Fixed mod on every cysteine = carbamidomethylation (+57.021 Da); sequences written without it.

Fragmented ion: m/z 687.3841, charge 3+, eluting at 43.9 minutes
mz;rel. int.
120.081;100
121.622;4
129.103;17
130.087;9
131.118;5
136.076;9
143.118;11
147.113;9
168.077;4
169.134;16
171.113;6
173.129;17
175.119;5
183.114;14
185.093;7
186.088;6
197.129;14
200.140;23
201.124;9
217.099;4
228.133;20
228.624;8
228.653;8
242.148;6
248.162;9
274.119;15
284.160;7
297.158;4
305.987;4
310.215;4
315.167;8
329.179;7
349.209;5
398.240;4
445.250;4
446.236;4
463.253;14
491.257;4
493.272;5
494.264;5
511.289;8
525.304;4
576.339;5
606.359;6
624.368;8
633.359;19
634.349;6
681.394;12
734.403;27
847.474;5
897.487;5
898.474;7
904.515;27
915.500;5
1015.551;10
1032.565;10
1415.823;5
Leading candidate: QVSPVLGFSLQGLTGINTTK
Probability correct: 0.99
Other contenders: none
Mods: none; Calculated mass: 2059.1314 Da; Intensity explained: 83%; Backbone bonds with an ion: 16 of 19; Observed mass: 2059.130 Da; Order not shown by the fragments: Q1-V2, P4-V5, F8-S9
Peak identities: 120.08 is imm F, 129.10 is y1-H2O, 130.09 is y1-NH3, 143.12 is int. LG-CO, 147.11 is y1, 169.13 is int. PV-CO, 171.11 is int. LG, 173.13 is int. SL-CO, 183.11 is int. SL-H2O, 185.09 is int. SP, 186.09 is int. QG, 197.13 is int. PV, 200.14 is a2, 201.12 is int. SL, 228.13 is b2, 242.15 is int. LQ, 248.16 is y2, 284.16 is int. VSP, 297.16 is b3-H2O, 310.22 is int. PVL, 315.17 is b3, 349.21 is y3, 463.25 is y4, 493.27 is b5-H2O, 494.26 is b5-NH3, 511.29 is b5, 576.34 is y5, 606.36 is b6-H2O, 624.37 is b6, 633.36 is y6, 681.39 is b7, 734.40 is y7, 847.47 is y8, 897.49 is b9-H2O, 898.47 is b9-NH3, 904.52 is y9, 915.50 is b9, 1015.55 is y10-NH3, 1032.57 is y10

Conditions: Digestion: trypsin. Acquired on Q Exactive HF with HCD.